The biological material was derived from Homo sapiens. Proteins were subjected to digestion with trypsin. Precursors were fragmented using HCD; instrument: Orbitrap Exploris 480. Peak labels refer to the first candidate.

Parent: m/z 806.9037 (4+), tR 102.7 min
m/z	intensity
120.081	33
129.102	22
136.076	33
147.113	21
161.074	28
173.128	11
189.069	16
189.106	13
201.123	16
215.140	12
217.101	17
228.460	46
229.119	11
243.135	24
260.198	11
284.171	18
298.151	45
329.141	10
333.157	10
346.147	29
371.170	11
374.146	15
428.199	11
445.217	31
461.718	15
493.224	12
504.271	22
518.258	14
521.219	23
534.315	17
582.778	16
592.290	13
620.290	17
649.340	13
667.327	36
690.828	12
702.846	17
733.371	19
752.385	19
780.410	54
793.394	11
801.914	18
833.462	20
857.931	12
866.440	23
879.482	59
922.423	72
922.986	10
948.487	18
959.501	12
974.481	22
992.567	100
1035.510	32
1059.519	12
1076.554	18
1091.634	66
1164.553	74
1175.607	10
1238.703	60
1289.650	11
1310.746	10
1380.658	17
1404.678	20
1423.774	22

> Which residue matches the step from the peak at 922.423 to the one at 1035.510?
The observed gap, 113.087, agrees with the residue mass of leucine or isoleucine (L/I), 113.084.

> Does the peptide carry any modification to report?
No.

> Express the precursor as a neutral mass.
3223.586 Da, i.e. (m/z − 1.00728) × 4.

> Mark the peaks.
mz,ion
129.102,y1-H2O
136.076,imm(Y)
147.113,y1
173.128,a2
189.106,int. LC-CO
201.123,b2
215.140,int. LE-CO
217.101,int. LC
229.119,int. DL
243.135,int. LE
284.171,y2
461.718,b8 2+
518.258,b9 2+
534.315,y4
582.778,b10 2+
649.340,y5
690.828,b12 2+
702.846,y12 2+
752.385,y13 2+
793.394,y14-NH3 2+
801.914,y14 2+
833.462,y7
866.440,y15 2+
922.423,b8
922.986,y16 2+
948.487,y8
974.481,y17 2+
1035.510,b9
1059.519,y9-NH3
1076.554,y9
1164.553,b10
1175.607,y10
1289.650,y11
1404.678,y12

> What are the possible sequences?
1. SLRTEYGDLELCIEVVDNVQDAIDHIHK, confident, 99%
Looks chimeric with: GMGGAFVLVLYDEIK (2+), giving b2 189.069, y2 260.198, b5 374.146, b6 521.219, b7 620.290, y5 667.327, b8 733.371, y6 780.410, y7 879.482, y8 992.567, y9 1091.634, y10 1238.703, y13 1423.774